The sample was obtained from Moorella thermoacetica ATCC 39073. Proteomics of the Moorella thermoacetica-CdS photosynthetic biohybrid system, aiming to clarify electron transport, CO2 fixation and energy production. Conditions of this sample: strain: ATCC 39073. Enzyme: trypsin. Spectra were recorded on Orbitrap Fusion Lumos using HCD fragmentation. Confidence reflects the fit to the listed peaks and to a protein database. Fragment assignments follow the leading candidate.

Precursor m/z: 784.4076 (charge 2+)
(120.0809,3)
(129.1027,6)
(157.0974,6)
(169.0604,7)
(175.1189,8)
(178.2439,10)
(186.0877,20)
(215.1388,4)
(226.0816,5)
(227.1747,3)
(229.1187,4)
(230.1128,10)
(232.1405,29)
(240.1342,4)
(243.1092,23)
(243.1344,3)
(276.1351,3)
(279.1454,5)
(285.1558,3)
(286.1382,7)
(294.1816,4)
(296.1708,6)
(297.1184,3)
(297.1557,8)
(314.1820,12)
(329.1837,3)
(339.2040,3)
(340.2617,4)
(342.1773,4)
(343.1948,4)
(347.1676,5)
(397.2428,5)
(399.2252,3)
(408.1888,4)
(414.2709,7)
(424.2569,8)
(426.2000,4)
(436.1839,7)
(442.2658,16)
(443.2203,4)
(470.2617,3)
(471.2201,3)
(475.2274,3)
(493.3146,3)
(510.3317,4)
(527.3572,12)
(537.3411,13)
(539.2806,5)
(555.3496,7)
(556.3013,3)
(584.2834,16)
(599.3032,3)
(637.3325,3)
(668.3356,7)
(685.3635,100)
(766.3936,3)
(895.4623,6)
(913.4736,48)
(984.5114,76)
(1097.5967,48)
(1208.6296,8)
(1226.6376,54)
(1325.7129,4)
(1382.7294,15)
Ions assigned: 175.1189 is y1 +R; 232.1405 is y2 +G; 347.1676 is y3 +D; 475.2274 is y4 +Q; 685.3635 is y6 +PL; 913.4736 is y8 +EV; 984.5114 is y9 +A; 1097.5967 is y10 +L; 1226.6376 is y11 +E; 1325.7129 is y12 +V; 1382.7294 is y13 +G; 186.0877 is b2 +GQ; 243.1092 is b3 +G; 342.1773 is b4 +V; 471.2201 is b5 +E; 668.3356 is y6-NH3; 895.4623 is y8-H2O; 1208.6296 is y11-H2O; 169.0604 is b2-NH3; 226.0816 is b3-NH3; 637.3325 is b7-H2O; 314.1820 is a4; 129.1027 is int(GV-CO); 157.0974 is int(GV); 215.1388 is int(EL-CO); 229.1187 is int(VE); 243.1344 is int(EL); 285.1558 is int(QGV); 286.1382 is int(GVE); 339.2040 is int(PLQ); 399.2252 is int(GVEL)
Assignment: GQGVELAEVPLQDGR
Confidence: high
Mods: none
Elemental formula: C66H110N20O24
Monoisotopic mass: 1566.8002 Da
Matched intensity: 73%
Bonds covered: 11 of 14
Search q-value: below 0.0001
Protein: Probable glycine dehydrogenase (decarboxylating) subunit 1 (gcvPA, Q2RH48)
Observed mass: 1566.801 Da
Stretches of unproven order: G1-Q2, E8-V9, P10-L11